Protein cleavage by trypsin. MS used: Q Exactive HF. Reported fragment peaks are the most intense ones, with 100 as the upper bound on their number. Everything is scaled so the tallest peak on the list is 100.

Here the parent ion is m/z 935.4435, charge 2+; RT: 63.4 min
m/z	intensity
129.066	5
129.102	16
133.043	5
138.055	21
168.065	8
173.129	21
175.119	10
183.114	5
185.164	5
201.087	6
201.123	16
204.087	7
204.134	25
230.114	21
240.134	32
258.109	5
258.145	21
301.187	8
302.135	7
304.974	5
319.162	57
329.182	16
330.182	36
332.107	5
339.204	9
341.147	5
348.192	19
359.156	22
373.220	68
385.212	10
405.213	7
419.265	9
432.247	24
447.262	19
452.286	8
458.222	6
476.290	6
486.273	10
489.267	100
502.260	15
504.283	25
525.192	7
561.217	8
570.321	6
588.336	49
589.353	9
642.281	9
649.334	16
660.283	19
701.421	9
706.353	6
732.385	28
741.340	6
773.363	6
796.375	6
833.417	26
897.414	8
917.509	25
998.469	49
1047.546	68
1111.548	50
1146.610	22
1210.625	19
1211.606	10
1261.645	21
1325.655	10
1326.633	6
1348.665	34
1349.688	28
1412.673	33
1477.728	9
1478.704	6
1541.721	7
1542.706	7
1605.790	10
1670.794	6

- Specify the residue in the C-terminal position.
  Arginine (R)

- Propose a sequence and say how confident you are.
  {"VTGAESDVLTTM(ox)FEPTR": "probable, 90%"}

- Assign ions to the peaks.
  173.13  a2
175.12  y1
183.11  b2-H2O
201.12  b2
230.11  internal-TGA
240.13  b3-H2O
258.11  internal-GAE
258.15  b3
301.19  a4
302.14  internal-SDV
329.18  b4
332.11  internal-ESD
359.16  internal-TGAE
373.22  y3
458.22  b5
502.26  y4
642.28  b7-H2O
649.33  y5
660.28  b7
741.34  b8-H2O
796.38  y6
833.42  y7-CH4SO
897.41  y7
998.47  y8
1047.55  y9-CH4SO
1111.55  y9
1146.61  y10-CH4SO
1210.63  y10
1261.65  y11-CH4SO
1325.66  y11
1412.67  y12
1477.73  y13-CH4SO
1541.72  y13

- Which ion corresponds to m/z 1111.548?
  m/z 1111.548, ion y9, the last 9 residues (LTTMFEPTR), charge 1+.

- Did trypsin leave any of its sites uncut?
  No missed sites.

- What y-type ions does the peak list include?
  y1, y3, y4, y5, y6, y7, y8, y9, y10, y11, y12 and y13.